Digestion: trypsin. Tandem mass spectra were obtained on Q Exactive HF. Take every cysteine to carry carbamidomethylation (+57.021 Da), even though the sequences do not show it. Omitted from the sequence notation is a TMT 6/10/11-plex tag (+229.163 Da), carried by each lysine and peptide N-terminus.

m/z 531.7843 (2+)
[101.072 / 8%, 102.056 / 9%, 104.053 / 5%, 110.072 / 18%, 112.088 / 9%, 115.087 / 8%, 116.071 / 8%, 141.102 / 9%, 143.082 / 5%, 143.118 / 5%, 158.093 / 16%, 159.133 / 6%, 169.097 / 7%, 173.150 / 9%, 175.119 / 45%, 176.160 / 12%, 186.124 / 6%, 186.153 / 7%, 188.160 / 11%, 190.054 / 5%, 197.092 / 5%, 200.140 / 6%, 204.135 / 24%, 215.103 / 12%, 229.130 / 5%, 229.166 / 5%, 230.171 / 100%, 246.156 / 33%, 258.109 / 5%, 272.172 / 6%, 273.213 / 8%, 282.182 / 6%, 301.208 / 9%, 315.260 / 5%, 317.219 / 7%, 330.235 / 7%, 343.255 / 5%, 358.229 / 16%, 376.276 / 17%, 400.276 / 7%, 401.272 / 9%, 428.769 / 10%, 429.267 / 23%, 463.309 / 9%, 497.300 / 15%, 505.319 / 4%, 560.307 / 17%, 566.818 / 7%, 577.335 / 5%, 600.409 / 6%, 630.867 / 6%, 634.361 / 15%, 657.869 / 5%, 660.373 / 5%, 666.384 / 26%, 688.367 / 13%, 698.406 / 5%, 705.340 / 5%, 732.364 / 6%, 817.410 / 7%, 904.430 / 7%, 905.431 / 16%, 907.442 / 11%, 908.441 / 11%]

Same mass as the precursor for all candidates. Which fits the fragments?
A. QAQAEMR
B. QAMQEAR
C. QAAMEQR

It is B, QAMQEAR.

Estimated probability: 99%
Matched peaks: imm. Q at 101.072, imm. E at 102.056, imm. M at 104.053, imm. R-NH3 at 112.088, y1-NH3+ at 158.093, y1+ at 175.119, y2-NH3+ at 229.130, whole tag at 230.171, y2+ at 246.156, a1+ at 330.235, b1+ at 358.229, a2+ at 401.272, b2+ at 429.267, b3+ at 560.307, a4+ at 660.373, b4+ at 688.367, y6+ at 705.340, b5+ at 817.410